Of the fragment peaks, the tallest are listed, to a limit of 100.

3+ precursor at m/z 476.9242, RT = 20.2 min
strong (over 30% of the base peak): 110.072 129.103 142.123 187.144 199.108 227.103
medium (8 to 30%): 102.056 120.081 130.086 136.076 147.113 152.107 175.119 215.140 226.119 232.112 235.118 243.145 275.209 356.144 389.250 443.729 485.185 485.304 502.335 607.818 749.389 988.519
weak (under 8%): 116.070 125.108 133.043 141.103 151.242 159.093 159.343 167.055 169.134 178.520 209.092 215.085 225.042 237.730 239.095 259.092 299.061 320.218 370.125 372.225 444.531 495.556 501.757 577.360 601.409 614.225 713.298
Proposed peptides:
#1 LTPEEEEVINKK (high)
Elemental formula: C62H105N15O23
Theoretical neutral mass: 1427.7508 Da
Error: -0.0 ppm
Share of listed intensity explained: 43%
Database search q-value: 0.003
Order not shown by the fragments: L1-T2, P3-E4
Identified fragments: 147.11 y(1) +K; 275.21 y(2) +K; 389.25 y(3) +N; 502.34 y(4) +I; 601.41 y(5) +V; 988.52 y(8) +EEE; 607.82 y(10)++ +PE; 215.14 b(2) +LT; 129.10 y(1)-H2O; 130.09 y(1)-NH3; 372.23 y(3)-NH3; 485.30 y(4)-NH3; 187.14 a(2); 356.14 int(PEE); 485.19 int(PEEE); 713.30 int(PEEEEV); 102.06 immonium E

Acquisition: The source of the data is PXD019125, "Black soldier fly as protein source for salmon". Taxonomy: Salmo salar. Skin mucus soluble protein (20 µg in PBS, pH 8 with ammonium bicarbonate) digested with trypsin overnight; nanoLC (Ultimate 3000) coupled to Q Exactive LC-MS/MS; MaxQuant label-free (MaxLFQ) quantification against salmon proteome. Protease: trypsin. The spectra come from Q Exactive, and fragmentation was by HCD.